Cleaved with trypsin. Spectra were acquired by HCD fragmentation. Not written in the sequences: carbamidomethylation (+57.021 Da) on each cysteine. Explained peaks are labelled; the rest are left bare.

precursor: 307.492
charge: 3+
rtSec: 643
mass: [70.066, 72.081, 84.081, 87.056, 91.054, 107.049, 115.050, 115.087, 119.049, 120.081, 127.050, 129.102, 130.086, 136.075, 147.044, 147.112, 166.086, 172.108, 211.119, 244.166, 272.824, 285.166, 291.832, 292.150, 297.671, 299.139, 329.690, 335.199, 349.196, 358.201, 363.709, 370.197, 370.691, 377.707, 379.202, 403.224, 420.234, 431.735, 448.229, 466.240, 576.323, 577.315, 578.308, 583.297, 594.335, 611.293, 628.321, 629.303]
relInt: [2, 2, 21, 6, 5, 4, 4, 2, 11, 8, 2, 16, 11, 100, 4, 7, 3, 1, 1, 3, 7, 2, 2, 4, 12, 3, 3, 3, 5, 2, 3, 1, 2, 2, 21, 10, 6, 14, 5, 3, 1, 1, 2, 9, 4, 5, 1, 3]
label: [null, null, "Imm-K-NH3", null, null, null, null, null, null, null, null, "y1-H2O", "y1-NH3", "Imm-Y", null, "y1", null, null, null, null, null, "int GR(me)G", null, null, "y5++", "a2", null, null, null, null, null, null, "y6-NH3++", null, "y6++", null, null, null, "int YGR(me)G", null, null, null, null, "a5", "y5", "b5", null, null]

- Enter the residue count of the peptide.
  The peptide is 7 residues long.

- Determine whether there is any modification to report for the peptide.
  Yes. To report: methylation on R4.

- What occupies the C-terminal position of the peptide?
  K (lysine).

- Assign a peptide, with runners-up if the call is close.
  YYGR(me)GYK
Posterior probability: 0.98

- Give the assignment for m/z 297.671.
  The annotation at m/z 297.671 is y5++, which stands for the last 5 residues (GRGYK), charge 2+.

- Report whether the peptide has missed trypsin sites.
  None were missed.